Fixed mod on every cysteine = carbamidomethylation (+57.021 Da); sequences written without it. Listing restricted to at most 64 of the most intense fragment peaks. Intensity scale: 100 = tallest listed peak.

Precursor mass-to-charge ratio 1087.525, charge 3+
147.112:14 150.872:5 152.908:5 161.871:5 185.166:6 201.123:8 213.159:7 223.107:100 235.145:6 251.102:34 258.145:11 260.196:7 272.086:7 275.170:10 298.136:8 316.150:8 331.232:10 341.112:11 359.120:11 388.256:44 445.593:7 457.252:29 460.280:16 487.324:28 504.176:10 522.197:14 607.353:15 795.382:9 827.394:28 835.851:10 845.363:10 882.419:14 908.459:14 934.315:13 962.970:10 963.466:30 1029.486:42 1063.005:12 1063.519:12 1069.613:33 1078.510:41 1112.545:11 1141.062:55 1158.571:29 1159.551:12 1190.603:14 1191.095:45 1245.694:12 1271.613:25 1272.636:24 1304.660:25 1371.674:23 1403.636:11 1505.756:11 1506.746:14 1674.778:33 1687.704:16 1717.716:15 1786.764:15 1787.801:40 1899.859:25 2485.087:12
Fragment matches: 147.11 y1 +K | 260.20 y2 +L | 331.23 y3 +A | 460.28 y4 +E | 795.38 y7 +GYD | 882.42 y8 +S | 1029.49 y9 +F | 1271.61 y11 +LE | 1674.78 y15 | 962.97 y17++ +HL | 1063.01 y19++ +SL | 1112.55 y20++ +V | 1141.06 y21++ +G | 1190.60 y22++ +V | 1304.66 y24++ +DL | 1505.76 y28++ | 251.10 b2 +SY | 223.11 a2 | 258.15 int. LGS | 316.15 int. DSI
Best match: SYSDSIDLVGVSLHLGSQMLEFSGYDEALK - 0.99
Modified residues: none
Monoisotopic mass: 3259.5595 Da
Intensity explained: 39%
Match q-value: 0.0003
Protein match: Diaminopimelate decarboxylase (lysA, Q6MM66)
Species: Bdellovibrio bacteriovorus
Measured neutral mass: 3259.553 Da

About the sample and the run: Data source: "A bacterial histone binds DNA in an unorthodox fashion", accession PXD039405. Experimental condition: organism: Bdellovibrio bacteriovorus; material: cells; extract: whole cell extract; method: Q Exactive, HCD, 120 min gradient. Proteolysis was carried out with trypsin. Which fragmentation method? HCD.